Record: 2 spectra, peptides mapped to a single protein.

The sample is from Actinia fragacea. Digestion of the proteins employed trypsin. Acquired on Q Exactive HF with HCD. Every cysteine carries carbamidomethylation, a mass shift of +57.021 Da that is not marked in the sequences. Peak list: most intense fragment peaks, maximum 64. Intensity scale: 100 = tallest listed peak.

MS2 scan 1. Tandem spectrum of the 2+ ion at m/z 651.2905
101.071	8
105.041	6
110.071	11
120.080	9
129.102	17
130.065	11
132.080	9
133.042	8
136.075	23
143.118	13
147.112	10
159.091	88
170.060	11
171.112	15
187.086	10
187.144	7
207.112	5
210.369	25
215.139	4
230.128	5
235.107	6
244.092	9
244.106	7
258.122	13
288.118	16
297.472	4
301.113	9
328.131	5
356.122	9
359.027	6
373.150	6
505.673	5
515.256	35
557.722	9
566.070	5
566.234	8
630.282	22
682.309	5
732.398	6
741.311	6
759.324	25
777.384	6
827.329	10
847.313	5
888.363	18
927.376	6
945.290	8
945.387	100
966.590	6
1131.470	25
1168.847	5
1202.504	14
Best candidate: VAWGEEDARPGD (prob. 99%)
Assigned peaks: a2 (143.12), imm(W) (159.09), b2 (171.11), int(AW-CO) (230.13), int(WG) (244.11), int(AW) (258.12), y3 (288.12), int(WGE) (373.15), y5 (515.26), y10-NH3++ (557.72), y10++ (566.23), y6 (630.28), y7-H2O (741.31), y7 (759.32), y8 (888.36), y9-H2O (927.38), y9 (945.39), y10 (1131.47), y11 (1202.50)

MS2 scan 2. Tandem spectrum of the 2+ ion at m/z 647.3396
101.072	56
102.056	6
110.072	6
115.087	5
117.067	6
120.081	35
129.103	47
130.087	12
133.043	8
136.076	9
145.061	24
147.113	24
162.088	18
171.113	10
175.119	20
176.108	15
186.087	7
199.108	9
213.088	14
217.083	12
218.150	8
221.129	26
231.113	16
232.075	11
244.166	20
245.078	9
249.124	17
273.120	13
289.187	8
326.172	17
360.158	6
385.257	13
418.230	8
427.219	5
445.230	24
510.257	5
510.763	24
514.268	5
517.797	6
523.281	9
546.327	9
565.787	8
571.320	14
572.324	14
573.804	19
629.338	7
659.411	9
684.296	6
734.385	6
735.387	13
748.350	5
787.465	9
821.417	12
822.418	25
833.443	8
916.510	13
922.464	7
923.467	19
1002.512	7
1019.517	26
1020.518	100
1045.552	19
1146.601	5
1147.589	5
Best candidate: FTEEQLKEAAK (prob. 99%)
Assigned peaks: imm(Q) (101.07), imm(E) (102.06), imm(F) (120.08), y1-H2O (129.10), y1-NH3 (130.09), y1 (147.11), y2 (218.15), a2 (221.13), b2-H2O (231.11), b2 (249.12), y3 (289.19), b3-H2O (360.16), y4 (418.23), y9++ (523.28), y5 (546.33), y10++ (573.80), y6 (659.41), b6 (748.35), y7 (787.47), y8 (916.51), y9 (1045.55), y10 (1146.60)

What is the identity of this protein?
Myophilin-like isoform X1 (LOC116302598, A0A6P8IMJ4, Actinia tenebrosa).

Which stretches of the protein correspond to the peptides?
VAWGEEDARPGD (42-53), FTEEQLKEAAK (158-168).

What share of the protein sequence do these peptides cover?
Coverage by residue: 23 of 171 (13%).